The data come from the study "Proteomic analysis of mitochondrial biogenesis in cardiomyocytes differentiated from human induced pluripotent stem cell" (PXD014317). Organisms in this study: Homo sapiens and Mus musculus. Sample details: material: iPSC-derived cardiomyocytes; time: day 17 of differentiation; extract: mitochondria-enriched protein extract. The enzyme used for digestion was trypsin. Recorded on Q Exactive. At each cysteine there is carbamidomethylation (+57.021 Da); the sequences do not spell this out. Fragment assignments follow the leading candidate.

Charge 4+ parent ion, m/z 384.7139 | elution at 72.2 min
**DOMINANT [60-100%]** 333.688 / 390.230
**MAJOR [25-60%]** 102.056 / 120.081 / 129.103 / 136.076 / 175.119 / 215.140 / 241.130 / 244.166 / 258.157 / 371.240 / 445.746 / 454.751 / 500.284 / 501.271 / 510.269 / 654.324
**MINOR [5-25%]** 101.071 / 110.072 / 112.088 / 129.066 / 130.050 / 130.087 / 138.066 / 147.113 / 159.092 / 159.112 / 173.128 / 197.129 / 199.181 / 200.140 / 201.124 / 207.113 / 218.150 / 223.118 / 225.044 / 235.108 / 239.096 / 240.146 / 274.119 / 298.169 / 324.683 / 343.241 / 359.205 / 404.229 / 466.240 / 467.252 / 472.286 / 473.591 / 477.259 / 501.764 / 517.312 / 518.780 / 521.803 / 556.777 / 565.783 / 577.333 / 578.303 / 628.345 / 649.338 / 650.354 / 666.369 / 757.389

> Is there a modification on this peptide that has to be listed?
No, none to report.

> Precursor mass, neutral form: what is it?
Neutral mass: 1534.826 Da; formula: (m/z − 1.00728) × 4.

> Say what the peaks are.
175.119  y1
298.169  y4^2
666.369  y5
333.688  y5^2
390.230  y6^2
454.751  y7^2
518.780  y8^2
258.157  b2
371.240  b3
500.284  b4
628.345  b5
757.389  b6
477.259  y3-NH3
578.303  y4-NH3
649.338  y5-NH3
324.683  y5-H2O^2
445.746  y7-H2O^2
510.269  y8-NH3^2
240.146  b2-H2O
241.130  b2-NH3
343.241  a3
472.286  a4
101.071  Q immonium
102.056  E immonium
112.088  R-NH3 immonium
136.076  Y immonium

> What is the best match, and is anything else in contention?
TRLEQEIATYRR (firm)

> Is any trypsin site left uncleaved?
2 missed: after R2 and R11.